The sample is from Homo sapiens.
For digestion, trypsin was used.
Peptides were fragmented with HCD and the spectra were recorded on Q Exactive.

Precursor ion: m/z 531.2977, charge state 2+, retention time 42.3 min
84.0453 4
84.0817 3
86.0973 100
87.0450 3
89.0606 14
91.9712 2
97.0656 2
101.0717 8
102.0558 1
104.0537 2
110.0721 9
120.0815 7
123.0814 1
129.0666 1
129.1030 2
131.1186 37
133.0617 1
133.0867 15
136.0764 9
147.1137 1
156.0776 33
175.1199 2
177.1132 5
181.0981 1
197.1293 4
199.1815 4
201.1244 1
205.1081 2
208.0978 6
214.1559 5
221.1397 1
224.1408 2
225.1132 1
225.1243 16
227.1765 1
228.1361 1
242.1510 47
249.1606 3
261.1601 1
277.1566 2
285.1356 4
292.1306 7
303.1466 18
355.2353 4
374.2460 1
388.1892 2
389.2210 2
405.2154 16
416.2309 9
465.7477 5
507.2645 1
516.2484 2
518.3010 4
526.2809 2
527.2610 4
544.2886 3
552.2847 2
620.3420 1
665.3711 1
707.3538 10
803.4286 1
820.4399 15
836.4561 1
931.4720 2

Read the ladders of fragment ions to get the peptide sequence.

In neutral form, the 2+ precursor at m/z 531.2977 has a mass of 1060.581 Da.

y series, read from the C-terminus, beginning at water plus a proton (19.018):
y1 156.0776: +137.0598 = H
y2 303.1466: +147.0690 = F
y3 416.2309: +113.0843 = L/I
y4 544.2886: +128.0577 = Q
y5 707.3538: +163.0652 = Y
y6 820.4399: +113.0861 = L/I
Spacing between the final y ion and MH+: 241.15 = maybe L/I + Q; order not shown

Stepping through the b ions from the N-terminus, beginning from a proton (1.007):
b2 242.1510: +241.1437 = maybe L/I + Q; order not shown
b3 355.2353: +113.0843 = L/I
b4 518.3010: +163.0657 = Y

These singly charged ions give only part of the sequence: [gap 241.1437]LYQLFH. Each L may be isoleucine.

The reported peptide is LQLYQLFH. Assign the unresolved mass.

LQ weighs 241.143, for the gap of 241.1437.
Its calculated mass is 1060.571 Da, and the precursor gives 1060.581.

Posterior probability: 0.99
Labelled peaks: {"y1": 156.0776, "y2": 303.1466, "y3": 416.2309, "y4": 544.2886, "y5": 707.3538, "y6": 820.4399, "b2": 242.1510, "b3": 355.2353, "b4": 518.3010, "y2-H2O": 285.1356, "y4-H2O": 526.2809, "y4-NH3": 527.2610, "y7-NH3": 931.4720, "b2-H2O": 224.1408, "b2-NH3": 225.1243, "a2": 214.1559, "int LY-CO": 249.1606, "int LF": 261.1601, "int LY": 277.1566, "int YQ": 292.1306, "int QLF": 389.2210, "int QLY": 405.2154, "int YQLF": 552.2847, "Imm-Q-NH3": 84.0453, "Imm-L/I": 86.0973, "Imm-Q": 101.0717, "Imm-H": 110.0721, "Imm-F": 120.0815, "Imm-Y": 136.0764}